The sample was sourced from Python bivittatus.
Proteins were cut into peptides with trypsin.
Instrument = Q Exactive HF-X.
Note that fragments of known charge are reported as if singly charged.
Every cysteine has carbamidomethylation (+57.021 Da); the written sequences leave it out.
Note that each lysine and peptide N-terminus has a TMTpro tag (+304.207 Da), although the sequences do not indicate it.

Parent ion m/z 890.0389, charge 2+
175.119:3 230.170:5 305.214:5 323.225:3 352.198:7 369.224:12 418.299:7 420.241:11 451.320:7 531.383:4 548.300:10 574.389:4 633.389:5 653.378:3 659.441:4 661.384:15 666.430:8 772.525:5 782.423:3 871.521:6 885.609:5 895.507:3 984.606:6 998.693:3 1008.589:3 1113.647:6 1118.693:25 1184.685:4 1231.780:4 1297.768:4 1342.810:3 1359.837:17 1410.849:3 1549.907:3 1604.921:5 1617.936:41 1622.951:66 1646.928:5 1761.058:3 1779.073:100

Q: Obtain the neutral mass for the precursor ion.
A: Mass (neutral) 1778.063 Da, computed as (m/z − 1.00728) × 2.

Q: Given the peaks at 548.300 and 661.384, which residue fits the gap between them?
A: It works out to 113.084, which fits leucine or isoleucine (L/I) (residue mass 113.084).

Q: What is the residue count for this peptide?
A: It contains 13 residues.

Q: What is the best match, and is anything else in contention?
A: DQLPLLEALLPPR (99%)

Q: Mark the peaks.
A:
y1: 175.119
y3: 369.224
y6: 666.430
y10: 1118.693
y11: 1231.780
y12: 1359.837
b1: 420.241
b2: 548.300
b3: 661.384
b5: 871.521
b6: 984.606
b7: 1113.647
b8: 1184.685
b9: 1297.768
b10: 1410.849
y3-NH3: 352.198
y12-NH3: 1342.810
a3: 633.389
parent: 1779.073
intact tag: 305.214

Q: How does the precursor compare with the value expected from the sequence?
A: The expected m/z is 890.0386, making the error +0.3 ppm.

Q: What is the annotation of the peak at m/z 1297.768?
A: Ion: b9. m/z: 1297.768. Corresponds to the first 9 residues (DQLPLLEAL), charge 1+.